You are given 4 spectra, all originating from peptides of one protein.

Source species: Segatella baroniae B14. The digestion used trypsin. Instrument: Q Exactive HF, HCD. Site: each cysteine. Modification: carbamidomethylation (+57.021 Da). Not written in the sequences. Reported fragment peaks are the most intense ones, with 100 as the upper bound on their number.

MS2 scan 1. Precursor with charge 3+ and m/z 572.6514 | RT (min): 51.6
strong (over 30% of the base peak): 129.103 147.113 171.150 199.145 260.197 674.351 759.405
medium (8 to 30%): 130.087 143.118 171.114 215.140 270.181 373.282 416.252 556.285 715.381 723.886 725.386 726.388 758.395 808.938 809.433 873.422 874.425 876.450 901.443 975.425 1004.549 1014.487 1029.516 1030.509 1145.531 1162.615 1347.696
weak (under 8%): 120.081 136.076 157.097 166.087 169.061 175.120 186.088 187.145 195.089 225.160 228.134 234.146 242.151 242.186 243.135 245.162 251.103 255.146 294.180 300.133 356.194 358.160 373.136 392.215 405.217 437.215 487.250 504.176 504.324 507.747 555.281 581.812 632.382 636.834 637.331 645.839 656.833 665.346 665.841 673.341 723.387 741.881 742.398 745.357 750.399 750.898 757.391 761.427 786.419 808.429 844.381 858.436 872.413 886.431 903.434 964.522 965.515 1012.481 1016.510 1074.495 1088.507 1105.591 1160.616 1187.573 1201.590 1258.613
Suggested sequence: VVAVGQGTKDEQMILK
Posterior probability: 0.99
Ions assigned:
129.103 → y1-H2O
130.087 → y1-NH3
143.118 → internal VA-CO
147.113 → y1
157.097 → internal VG
171.114 → internal VA
171.150 → a2
186.088 → internal GQ
187.145 → y3^2+
199.145 → b2
228.134 → internal AVG
242.186 → a3
260.197 → y2
270.181 → b3
356.194 → internal AVGQ
373.136 → internal DEQ
373.282 → y3
504.176 → internal DEQM
504.324 → y4
581.812 → y10^2+
632.382 → y5
636.834 → y11-H2O^2+
637.331 → y11-NH3^2+
645.839 → y11^2+
665.346 → y12-H2O^2+
665.841 → y12-NH3^2+
674.351 → y12^2+
723.886 → y13^2+
750.399 → y14-H2O^2+
750.898 → y14-NH3^2+
759.405 → y14^2+
761.427 → y6
808.938 → y15^2+
809.433 → y15^2+ M+1
858.436 → y7-H2O
876.450 → y7
1004.549 → y8
1105.591 → y9
1162.615 → y10
1347.696 → y12

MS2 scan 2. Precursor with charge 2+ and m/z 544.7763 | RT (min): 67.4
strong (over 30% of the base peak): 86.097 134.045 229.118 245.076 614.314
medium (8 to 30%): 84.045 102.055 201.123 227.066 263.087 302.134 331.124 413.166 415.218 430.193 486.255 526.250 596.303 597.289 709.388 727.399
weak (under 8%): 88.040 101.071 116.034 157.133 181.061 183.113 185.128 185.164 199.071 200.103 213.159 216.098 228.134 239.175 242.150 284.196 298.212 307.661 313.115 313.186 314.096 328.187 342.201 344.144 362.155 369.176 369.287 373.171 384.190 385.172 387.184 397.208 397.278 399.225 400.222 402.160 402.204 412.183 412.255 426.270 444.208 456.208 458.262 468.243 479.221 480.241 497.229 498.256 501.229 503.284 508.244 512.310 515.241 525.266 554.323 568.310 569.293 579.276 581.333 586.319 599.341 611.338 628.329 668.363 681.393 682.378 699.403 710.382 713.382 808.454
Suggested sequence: QSDVLAIVED
Posterior probability: 0.99
Ions assigned:
84.045 → imm E-H2O
86.097 → imm L/I
88.040 → imm D
101.071 → a1
102.055 → imm E
116.034 → y1-H2O
134.045 → y1
157.133 → internal LA-CO
185.128 → internal LA
185.164 → internal VL-CO
199.071 → b2-NH3
201.123 → internal VE-CO
213.159 → internal VL
216.098 → b2
229.118 → internal VE
245.076 → y2-H2O
263.087 → y2
284.196 → internal VLA
298.212 → internal LAI
302.134 → internal SDV
313.115 → b3-H2O
314.096 → b3-NH3
328.187 → internal DVL
331.124 → b3
342.201 → internal IVE
344.144 → y3-H2O
362.155 → y3
397.278 → internal VLAI
399.225 → internal DVLA
412.183 → b4-H2O
413.166 → b4-NH3
415.218 → internal SDVL
430.193 → b4
525.266 → b5-H2O
526.250 → b5-NH3
586.319 → a6
596.303 → b6-H2O
597.289 → b6-NH3
614.314 → b6
699.403 → a7
709.388 → b7-H2O
727.399 → b7
808.454 → b8-H2O

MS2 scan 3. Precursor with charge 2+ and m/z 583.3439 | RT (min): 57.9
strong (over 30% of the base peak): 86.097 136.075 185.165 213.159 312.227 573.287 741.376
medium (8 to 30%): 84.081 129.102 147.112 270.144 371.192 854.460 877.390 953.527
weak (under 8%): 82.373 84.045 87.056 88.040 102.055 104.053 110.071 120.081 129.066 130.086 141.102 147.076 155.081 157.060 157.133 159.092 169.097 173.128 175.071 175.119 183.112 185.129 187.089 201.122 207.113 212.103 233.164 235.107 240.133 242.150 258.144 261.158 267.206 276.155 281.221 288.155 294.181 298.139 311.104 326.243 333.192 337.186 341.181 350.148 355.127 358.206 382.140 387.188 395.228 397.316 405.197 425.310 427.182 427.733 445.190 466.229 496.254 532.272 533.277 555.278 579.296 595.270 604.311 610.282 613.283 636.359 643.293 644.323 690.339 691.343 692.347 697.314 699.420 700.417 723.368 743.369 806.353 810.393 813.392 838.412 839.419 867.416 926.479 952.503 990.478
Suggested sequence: VLVLPAPAEEK
Posterior probability: 0.99
Ions assigned:
84.045 → imm E-H2O
84.081 → imm K-NH3
86.097 → imm L/I
102.055 → imm E
129.102 → y1-H2O
130.086 → y1-NH3
141.102 → internal PA-CO
147.112 → y1
169.097 → internal PA
185.165 → a2
213.159 → b2
240.133 → internal APA
258.144 → y2-H2O
276.155 → y2
298.139 → internal PAE
312.227 → b3
326.243 → internal LVL
337.186 → internal PAPA
371.192 → y7^2+
387.188 → y3-H2O
397.316 → a4
405.197 → y3
425.310 → b4
427.182 → internal PAEE
427.733 → y8^2+
466.229 → internal PAPAE
555.278 → y5-H2O
573.287 → y5
595.270 → internal PAPAEE
644.323 → y6
723.368 → y7-H2O
741.376 → y7
854.460 → y8
953.527 → y9

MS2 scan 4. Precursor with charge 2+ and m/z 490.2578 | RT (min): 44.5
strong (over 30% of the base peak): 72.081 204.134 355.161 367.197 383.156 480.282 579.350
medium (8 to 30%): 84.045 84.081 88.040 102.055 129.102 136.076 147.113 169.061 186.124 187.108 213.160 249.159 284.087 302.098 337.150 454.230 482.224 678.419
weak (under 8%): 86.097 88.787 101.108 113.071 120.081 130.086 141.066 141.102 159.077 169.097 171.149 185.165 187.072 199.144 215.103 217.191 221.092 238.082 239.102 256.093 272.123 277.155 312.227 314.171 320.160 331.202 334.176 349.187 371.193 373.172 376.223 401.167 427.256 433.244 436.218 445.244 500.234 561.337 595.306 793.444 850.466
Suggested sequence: EGDVVLYGK
Posterior probability: 0.99
Ions assigned:
72.081 → imm V
84.045 → imm E-H2O
84.081 → imm K-NH3
86.097 → imm L/I
88.040 → imm D
101.108 → imm K
102.055 → a1
129.102 → y1-H2O
130.086 → y1-NH3
136.076 → imm Y
147.113 → y1
159.077 → a2
169.061 → b2-H2O
171.149 → internal VV-CO
185.165 → internal VL-CO
186.124 → y2-H2O
187.072 → b2
187.108 → y2-NH3
199.144 → internal VV
204.134 → y2
213.160 → internal VL
215.103 → internal DV
221.092 → internal YG
249.159 → internal LY-CO
272.123 → internal GDV
277.155 → internal LY
284.087 → b3-H2O
302.098 → b3
312.227 → internal VVL
314.171 → internal DVV
331.202 → y6-NH3^2+
334.176 → internal LYG
349.187 → y3-H2O
367.197 → y3
371.193 → internal GDVV
373.172 → a4
376.223 → internal VLY
383.156 → b4-H2O
401.167 → b4
427.256 → internal DVVL
433.244 → internal VLYG
480.282 → y4
482.224 → b5-H2O
500.234 → b5
579.350 → y5
595.306 → b6-H2O
678.419 → y6
793.444 → y7
850.466 → y8

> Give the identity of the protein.
Co-chaperonin GroES (groS, D8DZI5).

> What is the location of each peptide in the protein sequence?
VLVLPAPAEEK (10-20), VVAVGQGTKDEQMILK (39-54), EGDVVLYGK (55-63), QSDVLAIVED (81-90).

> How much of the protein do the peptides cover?
Residue count: 46 covered of 90 total (51%).